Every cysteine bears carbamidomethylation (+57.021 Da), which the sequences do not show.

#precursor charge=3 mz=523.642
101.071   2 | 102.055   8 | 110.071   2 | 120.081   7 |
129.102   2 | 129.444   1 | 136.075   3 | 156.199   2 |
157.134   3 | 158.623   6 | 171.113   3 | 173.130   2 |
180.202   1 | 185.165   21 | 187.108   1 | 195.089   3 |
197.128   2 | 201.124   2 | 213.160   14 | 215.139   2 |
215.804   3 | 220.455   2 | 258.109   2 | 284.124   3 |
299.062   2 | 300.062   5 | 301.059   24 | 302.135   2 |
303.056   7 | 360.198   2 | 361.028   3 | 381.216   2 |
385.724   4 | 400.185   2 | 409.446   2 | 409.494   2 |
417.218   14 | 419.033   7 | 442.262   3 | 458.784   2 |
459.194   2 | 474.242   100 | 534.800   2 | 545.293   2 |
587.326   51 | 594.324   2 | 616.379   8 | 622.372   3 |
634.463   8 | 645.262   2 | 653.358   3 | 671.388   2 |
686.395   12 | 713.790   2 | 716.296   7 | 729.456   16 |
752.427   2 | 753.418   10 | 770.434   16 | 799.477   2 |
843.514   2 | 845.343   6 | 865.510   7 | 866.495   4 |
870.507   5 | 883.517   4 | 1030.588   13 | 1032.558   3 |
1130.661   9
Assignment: VLTGNTIALVLGGGGAR (0.99)
Modified residues: none
Monoisotopic mass: 1567.9046 Da
Share of listed intensity explained: 57%
Cleavages seen: 8 of 16
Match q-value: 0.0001
Protein match: Patatin-like phospholipase domain-containing protein 6 (PNPLA6, Q8IY17)
Location: 973-989
Organism: Homo sapiens
Assignments: int LG = 171.113, a2 = 185.165, int LT-H2O = 197.128, b2 = 213.160, int LT = 215.139, y4 = 360.198, y5 = 417.218, y6 = 474.242, y7 = 587.326, y8 = 686.395, b8-H2O = 752.427, b8-NH3 = 753.418, b8 = 770.434, y9 = 799.477, b9-H2O = 865.510, b9-NH3 = 866.495, y10 = 870.507, b9 = 883.517

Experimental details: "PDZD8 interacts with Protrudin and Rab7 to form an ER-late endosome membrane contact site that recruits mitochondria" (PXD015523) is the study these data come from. Organism of origin: Homo sapiens. Conditions of this sample: strain: HCT116; material: cells; treatment: DSP crosslinking; extract: immunoprecipitation, on-bead tryptic digest. Protease: trypsin. Instrument | Q Exactive Plus. Fragment peaks have been charge-reduced to 1+ wherever their charge could be determined.